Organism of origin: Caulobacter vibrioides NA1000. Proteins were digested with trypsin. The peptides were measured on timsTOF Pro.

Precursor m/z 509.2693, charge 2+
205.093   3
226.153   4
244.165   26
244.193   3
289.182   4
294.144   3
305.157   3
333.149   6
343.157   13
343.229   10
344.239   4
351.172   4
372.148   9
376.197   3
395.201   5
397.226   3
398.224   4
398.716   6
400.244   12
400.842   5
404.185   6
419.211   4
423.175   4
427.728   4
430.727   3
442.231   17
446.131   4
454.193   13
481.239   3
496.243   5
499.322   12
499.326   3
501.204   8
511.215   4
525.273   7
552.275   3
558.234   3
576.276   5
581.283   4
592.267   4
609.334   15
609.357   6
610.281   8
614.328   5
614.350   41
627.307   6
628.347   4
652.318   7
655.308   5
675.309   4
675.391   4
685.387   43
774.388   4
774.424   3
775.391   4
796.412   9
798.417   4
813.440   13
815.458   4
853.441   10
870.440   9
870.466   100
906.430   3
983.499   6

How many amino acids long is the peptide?
10 residues in total.

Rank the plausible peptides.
{"FGQADVGVPK": "99%"}

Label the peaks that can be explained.
  205.093 b2
  226.153 y2-H2O
  244.165 y2
  305.157 a3
  333.149 b3
  343.157 internal ADVG
  343.229 y3
  372.148 internal GQAD
  376.197 a4
  398.224 y8-H2O²⁺
  398.716 y8-NH3²⁺
  404.185 b4
  499.322 y5
  501.204 b5-H2O
  614.350 y6
  675.309 b7
  685.387 y7
  774.388 b8
  796.412 y8-NH3
  813.440 y8
  853.441 y9-NH3
  870.466 y9

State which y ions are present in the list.
y2, y3, y5, y6, y7, y8 and y9.